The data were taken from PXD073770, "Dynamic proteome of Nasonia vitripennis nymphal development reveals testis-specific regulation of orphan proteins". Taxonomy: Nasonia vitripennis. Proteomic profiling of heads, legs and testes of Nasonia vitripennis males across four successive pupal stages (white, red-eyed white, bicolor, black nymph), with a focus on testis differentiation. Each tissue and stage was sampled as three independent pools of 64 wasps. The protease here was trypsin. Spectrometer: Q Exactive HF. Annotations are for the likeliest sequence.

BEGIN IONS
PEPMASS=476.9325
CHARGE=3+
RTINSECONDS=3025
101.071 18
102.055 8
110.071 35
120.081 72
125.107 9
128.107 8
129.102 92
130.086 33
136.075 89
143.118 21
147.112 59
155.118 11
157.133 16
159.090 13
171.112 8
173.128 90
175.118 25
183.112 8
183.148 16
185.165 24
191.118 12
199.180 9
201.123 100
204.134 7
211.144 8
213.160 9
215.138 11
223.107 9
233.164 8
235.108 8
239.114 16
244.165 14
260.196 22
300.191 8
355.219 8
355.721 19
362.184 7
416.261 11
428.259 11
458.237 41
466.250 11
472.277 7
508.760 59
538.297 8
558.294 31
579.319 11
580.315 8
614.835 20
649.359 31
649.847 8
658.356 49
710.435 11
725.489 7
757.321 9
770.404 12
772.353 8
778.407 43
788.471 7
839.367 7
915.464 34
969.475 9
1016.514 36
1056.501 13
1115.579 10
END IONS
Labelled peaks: 147.11 y1, 260.20 y2, 649.36 y5, 778.41 y6, 915.46 y7, 458.24 y7 2+, 1016.51 y8, 508.76 y8 2+, 1115.58 y9, 558.29 y9 2+, 614.84 y10 2+, 658.36 y11 2+, 201.12 b2, 129.10 y1-H2O, 130.09 y1-NH3, 183.11 b2-H2O, 173.13 a2, 185.17 internal-LV-CO, 213.16 internal-LV, 239.11 internal-TH, 300.19 internal-SLV, 101.07 imm Q, 102.06 imm E, 110.07 imm H, 120.08 imm F
Ranking: {"LSLVTHEFNQIK": "99%"}
Modifications: none
Calculated mass: 1427.7773 Da
Precursor mass error: -1.1 ppm
Share of listed intensity explained: 66%
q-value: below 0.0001